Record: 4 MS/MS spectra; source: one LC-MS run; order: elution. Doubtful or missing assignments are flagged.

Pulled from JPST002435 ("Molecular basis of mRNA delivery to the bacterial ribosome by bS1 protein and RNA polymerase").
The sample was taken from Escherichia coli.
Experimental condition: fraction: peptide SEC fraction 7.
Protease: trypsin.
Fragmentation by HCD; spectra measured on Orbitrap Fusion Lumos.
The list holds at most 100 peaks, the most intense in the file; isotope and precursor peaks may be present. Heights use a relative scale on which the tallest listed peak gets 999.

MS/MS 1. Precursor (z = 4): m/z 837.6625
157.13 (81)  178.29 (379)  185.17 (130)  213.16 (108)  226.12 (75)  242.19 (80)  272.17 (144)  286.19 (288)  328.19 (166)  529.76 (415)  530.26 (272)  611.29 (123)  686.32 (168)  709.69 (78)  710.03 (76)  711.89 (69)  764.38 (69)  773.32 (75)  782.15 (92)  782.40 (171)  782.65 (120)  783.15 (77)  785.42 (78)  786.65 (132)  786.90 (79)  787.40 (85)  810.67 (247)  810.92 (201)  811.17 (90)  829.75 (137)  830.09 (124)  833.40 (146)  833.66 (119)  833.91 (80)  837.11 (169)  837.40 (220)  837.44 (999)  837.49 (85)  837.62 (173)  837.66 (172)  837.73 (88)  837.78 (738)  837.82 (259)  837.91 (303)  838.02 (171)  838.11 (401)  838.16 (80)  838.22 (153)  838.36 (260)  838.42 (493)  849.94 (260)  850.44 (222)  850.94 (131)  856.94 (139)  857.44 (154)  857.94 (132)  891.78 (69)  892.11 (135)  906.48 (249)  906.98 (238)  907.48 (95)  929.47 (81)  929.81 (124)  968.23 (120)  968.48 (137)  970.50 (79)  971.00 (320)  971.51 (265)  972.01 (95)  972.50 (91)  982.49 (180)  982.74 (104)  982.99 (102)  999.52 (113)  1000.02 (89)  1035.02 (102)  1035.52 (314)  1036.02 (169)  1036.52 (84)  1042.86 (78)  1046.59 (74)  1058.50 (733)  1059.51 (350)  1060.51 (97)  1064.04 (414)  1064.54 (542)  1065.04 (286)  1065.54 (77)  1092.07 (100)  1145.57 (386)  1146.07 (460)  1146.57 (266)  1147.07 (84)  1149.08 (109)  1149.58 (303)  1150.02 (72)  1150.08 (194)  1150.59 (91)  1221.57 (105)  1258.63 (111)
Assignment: VKPIRDEDGLAIDFEIEGEYPQFGNND(+14.02)PR
P(correct): 65%
Next best: VKPIRDEDGLAIDFEIEGEYPQFGNNDPR(+14.02), probability 25%
Localization is not certain.
Labelled peaks for the first candidate: y9 at 1058.50, b19²⁺+i at 1064.54, b20²⁺+i at 1146.07, y9²⁺ at 529.76, b19²⁺ at 1064.04, b20²⁺ at 1145.57, y9+i at 1059.51, b17²⁺ at 971.00, b19²⁺+2i at 1065.04, y9²⁺+i at 530.26, b20²⁺+2i at 1146.57, b17²⁺+i at 971.51, b15²⁺ at 849.94, b16²⁺ at 906.48, b16²⁺+i at 906.98, b15²⁺+i at 850.44, prec⁴⁺ at 837.66, y6 at 686.32, y7 at 833.40, y2 at 272.17, b15²⁺+2i at 850.94, y10²⁺ at 611.29, b18²⁺ at 999.52, y10 at 1221.57, y9+2i at 1060.51, b16²⁺+2i at 907.48, b17²⁺+2i at 972.01, b18²⁺+i at 1000.02, b20²⁺+3i at 1147.07, b19³⁺ at 709.69, b14²⁺ at 785.42, b19²⁺+3i at 1065.54, b19³⁺+i at 710.03, b13²⁺ at 711.89

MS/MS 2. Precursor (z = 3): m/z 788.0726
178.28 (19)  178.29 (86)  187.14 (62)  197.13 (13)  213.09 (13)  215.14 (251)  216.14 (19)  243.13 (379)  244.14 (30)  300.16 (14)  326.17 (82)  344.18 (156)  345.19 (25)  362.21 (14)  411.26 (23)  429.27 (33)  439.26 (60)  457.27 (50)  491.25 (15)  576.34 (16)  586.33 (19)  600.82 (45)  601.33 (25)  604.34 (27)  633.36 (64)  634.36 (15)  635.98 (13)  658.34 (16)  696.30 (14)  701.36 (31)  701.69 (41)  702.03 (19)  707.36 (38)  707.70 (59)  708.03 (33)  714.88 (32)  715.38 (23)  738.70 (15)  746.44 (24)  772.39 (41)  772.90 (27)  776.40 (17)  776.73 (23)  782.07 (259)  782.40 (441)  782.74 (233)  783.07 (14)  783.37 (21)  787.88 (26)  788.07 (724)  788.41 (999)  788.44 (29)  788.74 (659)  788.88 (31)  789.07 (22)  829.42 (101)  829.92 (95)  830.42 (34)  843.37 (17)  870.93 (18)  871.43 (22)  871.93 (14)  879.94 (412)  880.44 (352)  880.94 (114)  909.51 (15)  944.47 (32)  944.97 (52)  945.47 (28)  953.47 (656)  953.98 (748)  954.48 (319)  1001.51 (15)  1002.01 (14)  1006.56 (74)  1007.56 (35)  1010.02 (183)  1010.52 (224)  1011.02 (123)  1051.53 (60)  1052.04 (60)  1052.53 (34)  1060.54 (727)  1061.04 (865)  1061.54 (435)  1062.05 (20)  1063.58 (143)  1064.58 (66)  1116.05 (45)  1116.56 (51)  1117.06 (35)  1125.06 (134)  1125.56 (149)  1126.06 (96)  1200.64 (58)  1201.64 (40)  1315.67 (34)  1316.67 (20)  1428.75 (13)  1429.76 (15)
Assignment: IETLFTNDLDHGPYISE(+14.02)TLR(+14.02)
P(correct): 90%
Labelled peaks: prec³⁺+i at 788.41, y18²⁺+i at 1061.04, y16²⁺+i at 953.98, y18²⁺ at 1060.54, prec³⁺ at 788.07, prec³⁺+2i at 788.74, y16²⁺ at 953.47, prec-NH3³⁺ at 782.40, y18²⁺+2i at 1061.54, y15²⁺ at 879.94, b2 at 243.13, y15²⁺+i at 880.44, y16²⁺+2i at 954.48, prec-H2O³⁺ at 782.07, a2 at 215.14, prec-NH3³⁺+i at 782.74, y17²⁺+i at 1010.52, y17²⁺ at 1010.02, b3 at 344.18, y19²⁺+i at 1125.56, y9 at 1063.58, y19²⁺ at 1125.06, y17²⁺+2i at 1011.02, y15²⁺+2i at 880.94, y14²⁺ at 829.42, y19²⁺+2i at 1126.06, y14²⁺+i at 829.92, b3-H2O at 326.17, y8 at 1006.56, y9+i at 1064.58, y5 at 633.36, y18-H2O²⁺+i at 1052.04, b4-H2O at 439.26, y18-H2O²⁺ at 1051.53, y18³⁺+i at 707.70, y10 at 1200.64, y16-NH3²⁺ at 944.97, y19-H2O²⁺+i at 1116.56, b4 at 457.27, y19-H2O²⁺ at 1116.05, y10²⁺ at 600.82, y13²⁺ at 772.39, y10+i at 1201.64, y18³⁺ at 707.36, y19-H2O²⁺+2i at 1117.06, y8+i at 1007.56, y11 at 1315.67, y14²⁺+2i at 830.42, y18-H2O²⁺+2i at 1052.53, a4 at 429.27, y18³⁺+2i at 708.03, y16-H2O²⁺ at 944.47, y12²⁺ at 714.88, b2+i at 244.14, y16-NH3²⁺+i at 945.47, b5 at 604.34, y13²⁺+i at 772.90, b3+i at 345.19, y10²⁺+i at 601.33, y6 at 746.44, y12²⁺+i at 715.38, prec³⁺+3i at 789.07, y15-NH3²⁺ at 871.43, y11+i at 1316.67, y18²⁺+3i at 1062.05, a2+i at 216.14, b5-H2O at 586.33, y15-H2O²⁺ at 870.93, y11²⁺ at 658.34, a5 at 576.34, y17-NH3²⁺ at 1001.51, internal ETLF at 491.25, y5+i at 634.36, y7 at 909.51, y12+i at 1429.76, prec-NH3³⁺+2i at 783.07, internal TLF at 362.21, y17-NH3²⁺+i at 1002.01, y15-NH3²⁺+i at 871.93, y12 at 1428.75

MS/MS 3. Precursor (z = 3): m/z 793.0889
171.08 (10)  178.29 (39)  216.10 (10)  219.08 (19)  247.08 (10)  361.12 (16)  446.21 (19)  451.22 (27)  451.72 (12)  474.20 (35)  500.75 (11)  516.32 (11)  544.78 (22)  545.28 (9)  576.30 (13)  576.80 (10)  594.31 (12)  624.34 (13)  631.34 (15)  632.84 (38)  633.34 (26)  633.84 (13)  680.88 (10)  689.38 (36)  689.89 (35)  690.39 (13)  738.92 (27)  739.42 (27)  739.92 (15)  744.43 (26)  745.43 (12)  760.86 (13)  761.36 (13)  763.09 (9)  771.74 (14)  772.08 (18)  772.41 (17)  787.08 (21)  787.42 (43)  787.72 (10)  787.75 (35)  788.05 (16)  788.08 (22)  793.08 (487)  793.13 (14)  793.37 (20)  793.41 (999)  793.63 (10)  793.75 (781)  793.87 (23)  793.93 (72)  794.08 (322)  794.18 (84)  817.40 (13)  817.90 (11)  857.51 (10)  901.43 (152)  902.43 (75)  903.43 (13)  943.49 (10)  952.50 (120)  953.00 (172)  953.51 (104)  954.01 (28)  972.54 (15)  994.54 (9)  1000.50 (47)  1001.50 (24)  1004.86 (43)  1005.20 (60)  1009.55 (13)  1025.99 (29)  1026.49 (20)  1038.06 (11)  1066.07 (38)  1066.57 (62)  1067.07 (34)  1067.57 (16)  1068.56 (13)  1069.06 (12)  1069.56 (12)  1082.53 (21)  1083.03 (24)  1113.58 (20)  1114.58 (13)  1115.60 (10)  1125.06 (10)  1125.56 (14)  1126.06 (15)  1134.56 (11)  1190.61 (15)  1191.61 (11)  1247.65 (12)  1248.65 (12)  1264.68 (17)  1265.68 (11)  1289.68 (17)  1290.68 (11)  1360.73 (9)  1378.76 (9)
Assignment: QLINTVHVDMLIVPLRDEE(+14.02)E
P(correct): 10%
Next best: QLINTVHVDMLIVPLRDEEE(+14.02), probability 10%; QLINTVHVDMLIVPLRDE(+14.02)EE, probability 10%; other, probability 70%
Localization is not certain.
Labelled peaks for the first candidate: y7 at 901.43, y7+i at 902.43, y8 at 1000.50, prec-NH3³⁺ at 787.42, b11²⁺ at 632.84, b12²⁺ at 689.38, prec-NH3³⁺+i at 787.75, b12²⁺+i at 689.89, b13²⁺ at 738.92, b13²⁺+i at 739.42, y7²⁺ at 451.22, b11²⁺+i at 633.34, y8+i at 1001.50, prec-NH3³⁺+2i at 788.08, prec-H2O³⁺ at 787.08, y9 at 1113.58, b11 at 1264.68, b13²⁺+2i at 739.92, y9+i at 1114.58, y7+2i at 903.43, b11²⁺+2i at 633.84, b12²⁺+2i at 690.39, b10²⁺ at 576.30, y18²⁺ at 1068.56, b11-NH3 at 1247.65, b11-NH3+i at 1248.65, y18²⁺+i at 1069.06, y7²⁺+i at 451.72, y18²⁺+2i at 1069.56, b10-NH3 at 1134.56, y8²⁺ at 500.75, b11+i at 1265.68, b10²⁺+i at 576.80, y9+2i at 1115.60, b12-NH3²⁺ at 680.88, b12-NH3 at 1360.73

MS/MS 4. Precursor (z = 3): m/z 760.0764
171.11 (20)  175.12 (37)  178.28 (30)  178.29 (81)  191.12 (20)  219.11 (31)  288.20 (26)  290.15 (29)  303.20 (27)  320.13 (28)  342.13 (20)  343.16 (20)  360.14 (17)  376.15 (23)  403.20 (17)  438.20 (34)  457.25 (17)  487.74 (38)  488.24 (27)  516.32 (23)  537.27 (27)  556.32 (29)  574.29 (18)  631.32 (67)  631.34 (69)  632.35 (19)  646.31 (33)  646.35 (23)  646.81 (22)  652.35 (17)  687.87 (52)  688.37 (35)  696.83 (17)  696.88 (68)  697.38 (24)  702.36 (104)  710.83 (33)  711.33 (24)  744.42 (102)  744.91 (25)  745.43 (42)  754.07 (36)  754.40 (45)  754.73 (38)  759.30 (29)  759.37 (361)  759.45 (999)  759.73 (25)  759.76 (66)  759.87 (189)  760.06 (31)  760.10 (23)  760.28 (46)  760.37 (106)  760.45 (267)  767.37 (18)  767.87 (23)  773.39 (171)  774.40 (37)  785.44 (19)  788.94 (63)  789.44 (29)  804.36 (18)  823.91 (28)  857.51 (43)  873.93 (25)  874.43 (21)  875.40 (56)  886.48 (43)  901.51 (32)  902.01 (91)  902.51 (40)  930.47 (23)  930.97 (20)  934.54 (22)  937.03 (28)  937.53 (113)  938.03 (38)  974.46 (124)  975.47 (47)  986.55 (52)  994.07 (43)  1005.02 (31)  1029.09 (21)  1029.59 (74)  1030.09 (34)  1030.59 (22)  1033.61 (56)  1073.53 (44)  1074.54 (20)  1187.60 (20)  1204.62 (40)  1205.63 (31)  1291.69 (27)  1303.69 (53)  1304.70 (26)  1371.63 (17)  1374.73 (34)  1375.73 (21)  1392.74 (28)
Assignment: unidentified